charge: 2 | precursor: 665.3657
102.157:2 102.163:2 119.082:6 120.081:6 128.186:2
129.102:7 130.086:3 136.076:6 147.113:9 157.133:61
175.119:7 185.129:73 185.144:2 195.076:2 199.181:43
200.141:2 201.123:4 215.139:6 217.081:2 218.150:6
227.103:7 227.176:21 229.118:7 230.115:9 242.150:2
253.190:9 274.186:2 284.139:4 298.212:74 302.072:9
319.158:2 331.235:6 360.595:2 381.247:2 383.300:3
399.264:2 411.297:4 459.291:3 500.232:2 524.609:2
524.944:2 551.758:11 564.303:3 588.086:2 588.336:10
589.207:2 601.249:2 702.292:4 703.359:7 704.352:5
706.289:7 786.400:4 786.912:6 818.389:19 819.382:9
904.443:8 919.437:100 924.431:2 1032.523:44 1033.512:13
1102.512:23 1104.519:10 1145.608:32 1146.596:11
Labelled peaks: y(8) 919.437, b(3) 298.212, b(2) 185.129, a(2) 157.133, y(9) 1032.523, internal IL-CO 199.181, y(10) 1145.608, internal IL 227.176, y(7) 818.389, y(5) 588.336, y(1) 147.113, y(6) 703.359, y(1)-H2O 129.102, y(3) 331.235, y(2) 218.150, internal IT 215.139, y(2)-NH3 201.123, b(4) 411.297, y(10)-H2O(2+) 564.303, y(4) 459.291, y(1)-NH3 130.086, a(4) 383.300, internal TD 217.081, internal QL 242.150, y(2)-H2O 200.141
Plausible peptides:
1) AILITDDEQLAK: 99%
PTMs: none
Molecular formula: C58H100N14O21
Monoisotopic mass: 1328.7187 Da
Mass error: -1.4 ppm
Matched intensity: 72%
Bonds covered: 10 of 11
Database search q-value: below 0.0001
Organism: Liquorilactobacillus hordei
Neutral mass: 1328.717 Da
Residues the ladder does not order: A1-I2

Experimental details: Cultures TCA-precipitated, acetone washed, urea lysis with glass-bead disruption, DTT reduction, chloroacetamide alkylation, trypsin digestion, C18 desalting; nanoLC C18 120 min gradient on Q Exactive HF, data-dependent HCD, label-free. Sample conditions: organism: Liquorilactobacillus hordei; strain: TMW 1.1822; material: whole culture cells; treatment: none (single culture); time: 10 hour; medium: water kefir medium. Enzyme used for proteolysis: trypsin. Mass spectrometer: Q Exactive HF. Fragmentation method: HCD.